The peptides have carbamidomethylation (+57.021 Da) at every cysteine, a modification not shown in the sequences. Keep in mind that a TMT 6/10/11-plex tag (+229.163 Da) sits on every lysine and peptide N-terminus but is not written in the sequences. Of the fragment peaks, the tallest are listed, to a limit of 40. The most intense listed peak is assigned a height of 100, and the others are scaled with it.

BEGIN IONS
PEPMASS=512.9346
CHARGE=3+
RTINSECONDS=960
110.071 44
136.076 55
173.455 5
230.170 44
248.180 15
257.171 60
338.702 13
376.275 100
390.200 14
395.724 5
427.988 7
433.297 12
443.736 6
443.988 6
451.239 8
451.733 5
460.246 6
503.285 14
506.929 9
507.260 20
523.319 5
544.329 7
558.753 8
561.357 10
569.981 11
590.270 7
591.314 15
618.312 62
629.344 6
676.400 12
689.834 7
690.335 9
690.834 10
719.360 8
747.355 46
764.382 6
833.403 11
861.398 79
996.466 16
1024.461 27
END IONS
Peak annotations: {"376.275": "y1+ +K", "257.171": "y2++ +H", "676.400": "y3+ +Y", "338.702": "y3++", "395.724": "y4++ +N", "460.246": "y5++ +E", "390.200": "b1+ +C", "503.285": "b2+ +L", "618.312": "b3+ +D", "747.355": "b4+ +E", "861.398": "b5+ +N", "1024.461": "b6+ +Y", "451.239": "y5-H2O++", "451.733": "y5-NH3++", "719.360": "a4+", "833.403": "a5+", "996.466": "a6+", "506.929": "precursor-H2O+++", "507.260": "precursor-NH3+++", "110.071": "Imm-H", "136.076": "Imm-Y", "230.170": "tag ion"}
What it could be:
#1 CLDENYHK | 99%
Mods: only the fixed ones
Calculated monoisotopic mass: 1535.7808 Da
Precursor mass error: +0.8 ppm
Explained intensity: 81%
Precursor neutral mass: 1535.782 Da
Stretches of unproven order: none

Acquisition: The sample originates from Homo sapiens. Conditions of this sample: material: sperm from semen; clinical group: normal. Digestion was done with trypsin. Fragment spectra were generated by HCD and measured on Orbitrap Fusion.